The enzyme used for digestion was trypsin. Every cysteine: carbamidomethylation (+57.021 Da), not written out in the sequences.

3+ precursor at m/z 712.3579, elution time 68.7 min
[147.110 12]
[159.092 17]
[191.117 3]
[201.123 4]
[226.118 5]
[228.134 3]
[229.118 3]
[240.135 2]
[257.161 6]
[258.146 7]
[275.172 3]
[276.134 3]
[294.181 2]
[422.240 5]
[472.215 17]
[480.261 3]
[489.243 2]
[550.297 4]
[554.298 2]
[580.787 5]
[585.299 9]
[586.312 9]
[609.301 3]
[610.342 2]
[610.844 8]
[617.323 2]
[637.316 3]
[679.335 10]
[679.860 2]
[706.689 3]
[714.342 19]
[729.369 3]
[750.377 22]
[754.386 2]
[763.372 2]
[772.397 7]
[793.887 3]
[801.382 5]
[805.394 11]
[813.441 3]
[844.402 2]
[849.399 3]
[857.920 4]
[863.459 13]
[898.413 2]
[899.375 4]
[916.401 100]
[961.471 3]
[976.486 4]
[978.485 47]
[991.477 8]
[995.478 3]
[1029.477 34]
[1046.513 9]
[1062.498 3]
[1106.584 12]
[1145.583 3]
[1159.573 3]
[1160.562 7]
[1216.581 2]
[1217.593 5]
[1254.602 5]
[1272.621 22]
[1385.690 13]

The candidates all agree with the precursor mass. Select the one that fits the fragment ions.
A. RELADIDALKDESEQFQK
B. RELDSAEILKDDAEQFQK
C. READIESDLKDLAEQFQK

Candidate C. Matching the b and y ions to the spectrum gives 6 for A, 8 for B and 17 for C.

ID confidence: almost certain, 99%
Peak labels: y1 at 147.110; DI-CO internal at 201.123; DI internal at 229.118; y2-H2O at 257.161; y2-NH3 at 258.146; y2 at 275.172; QF internal at 276.134; y3 at 422.240; b4 at 472.215; y4 at 550.297; b5 at 585.299; y10²⁺ at 610.342; y5 at 679.335; precursor-NH3³⁺ at 706.689; b6 at 714.342; y6 at 750.377; b7 at 801.382; y7 at 863.459; b8-NH3 at 899.375; b8 at 916.401; y8-NH3 at 961.471; y8 at 978.485; b9 at 1029.477; y9 at 1106.584; b11-H2O at 1254.602; b12 at 1385.690
Probable second peptide in the scan: KTEVGAWFGPAWSTHWFK, 3+, precursor 712.36. Ions: y2 at 294.181; y3 at 480.261; y4 at 617.323; b7 at 772.397; y6 at 805.394; b9 at 976.486; y7 at 991.477; y9 at 1159.573